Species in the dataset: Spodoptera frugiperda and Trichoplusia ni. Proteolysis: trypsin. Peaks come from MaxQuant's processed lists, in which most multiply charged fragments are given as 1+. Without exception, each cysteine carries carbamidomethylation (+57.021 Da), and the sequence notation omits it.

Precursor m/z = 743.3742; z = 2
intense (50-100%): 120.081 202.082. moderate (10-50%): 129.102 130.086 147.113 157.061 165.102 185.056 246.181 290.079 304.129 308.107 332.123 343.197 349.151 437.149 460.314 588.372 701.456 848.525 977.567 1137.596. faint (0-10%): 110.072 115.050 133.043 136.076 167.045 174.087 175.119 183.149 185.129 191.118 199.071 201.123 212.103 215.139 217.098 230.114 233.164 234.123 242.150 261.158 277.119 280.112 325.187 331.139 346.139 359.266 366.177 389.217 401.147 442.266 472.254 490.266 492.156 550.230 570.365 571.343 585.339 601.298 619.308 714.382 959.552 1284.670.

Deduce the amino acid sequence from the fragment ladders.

From precursor m/z 743.3742 and charge 2+, the neutral mass comes to 1484.734 Da.

From the C-terminus, the y series, with water plus one proton (19.018) as its origin:
y1 147.113: +128.095 = K
y2 246.181: +99.068 = V
y3 359.266: +113.085 = L/I
y4 460.314: +101.048 = T
y5 588.372: +128.058 = Q
y6 701.456: +113.084 = L/I
y7 848.525: +147.069 = F
y8 977.567: +129.042 = E
y9 1137.596: +160.029 = C(+57.02)
y10 1284.670: +147.074 = F
Whole peptide (MH+) minus the last y ion: 201.07 = a gap that could be N + S

b series read N-terminus first; origin at a proton (1.007):
b2 202.082: +201.075 = a gap that could be N + S
b3 349.151: +147.069 = F

Reading, N- to C-terminus: [201.075 Da]FCEFLQTLVK (unresolved stretches are given as masses). Leu and Ile weigh the same, so both are written L.

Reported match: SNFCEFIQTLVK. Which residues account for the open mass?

The gap of 201.075 is SN, calculated 201.075.
The peptide's calculated mass is 1484.733 Da.

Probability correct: 99%
Ions assigned: 120.081 imm. F, 129.102 y1-H2O, 130.086 y1-NH3, 133.043 imm. C(cam), 147.113 y1, 174.087 a2, 185.056 b2-NH3, 202.082 b2, 212.103 QT-H2O internal, 215.139 TL internal, 230.114 QT internal, 233.164 FI-CO internal, 242.150 IQ internal, 246.181 y2, 261.158 FI internal, 277.119 EF internal, 280.112 FC-CO internal, 290.079 CE internal, 308.107 FC internal, 325.187 IQT-H2O internal, 331.139 b3-H2O, 332.123 b3-NH3, 343.197 IQT internal, 349.151 b3, 359.266 y3, 389.217 FIQ internal, 437.149 FCE internal, 442.266 QTLV internal, 460.314 y4, 490.266 FIQT internal, 492.156 b4-NH3, 550.230 CEFI internal, 570.365 y5-H2O, 571.343 y5-NH3, 588.372 y5, 701.456 y6, 848.525 y7, 959.552 y8-H2O, 977.567 y8, 1137.596 y9, 1284.670 y10